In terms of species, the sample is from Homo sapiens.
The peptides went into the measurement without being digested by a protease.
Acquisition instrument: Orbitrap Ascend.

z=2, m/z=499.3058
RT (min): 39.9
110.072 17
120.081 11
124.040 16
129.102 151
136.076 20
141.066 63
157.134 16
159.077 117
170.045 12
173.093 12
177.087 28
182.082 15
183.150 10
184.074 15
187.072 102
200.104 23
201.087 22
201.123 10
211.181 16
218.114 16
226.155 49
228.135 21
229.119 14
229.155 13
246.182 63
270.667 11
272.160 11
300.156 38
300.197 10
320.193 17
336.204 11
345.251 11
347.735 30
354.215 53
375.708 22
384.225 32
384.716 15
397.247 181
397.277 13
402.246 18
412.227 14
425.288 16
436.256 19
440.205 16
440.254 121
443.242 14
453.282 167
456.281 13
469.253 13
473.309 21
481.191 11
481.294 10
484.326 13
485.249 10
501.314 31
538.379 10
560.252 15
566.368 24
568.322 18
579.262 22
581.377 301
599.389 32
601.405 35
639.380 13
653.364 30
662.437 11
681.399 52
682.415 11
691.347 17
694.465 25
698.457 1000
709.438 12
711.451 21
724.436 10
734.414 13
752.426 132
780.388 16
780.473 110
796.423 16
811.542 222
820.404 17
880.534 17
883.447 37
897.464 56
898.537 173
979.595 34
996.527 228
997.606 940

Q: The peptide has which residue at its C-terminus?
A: Valine, symbol V.

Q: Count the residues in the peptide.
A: Length: 9 residues.

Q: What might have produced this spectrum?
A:
1) GEIPKQVKV [99%]

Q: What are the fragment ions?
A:
m/z 159.077: a2
m/z 187.072: b2
m/z 229.155: y2-NH3
m/z 246.182: y2
m/z 272.160: a3
m/z 300.156: b3
m/z 345.251: y3
m/z 354.215: int. PKQ
m/z 453.282: int. PKQV
m/z 456.281: y4-NH3
m/z 473.309: y4
m/z 484.326: int. KQVK
m/z 581.377: int. PKQVK
m/z 601.405: y5
m/z 653.364: b6
m/z 698.457: y6
m/z 724.436: a7
m/z 734.414: b7-H2O
m/z 752.426: b7
m/z 811.542: y7
m/z 880.534: b8
m/z 997.606: p

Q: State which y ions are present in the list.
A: y2, y3, y4, y5, y6 and y7.

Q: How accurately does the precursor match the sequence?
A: The computed m/z is 499.3057; the error is therefore +0.3 ppm.

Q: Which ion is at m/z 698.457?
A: That's y6 at m/z 698.457, in other words the last 6 residues (PKQVKV), charge 1+.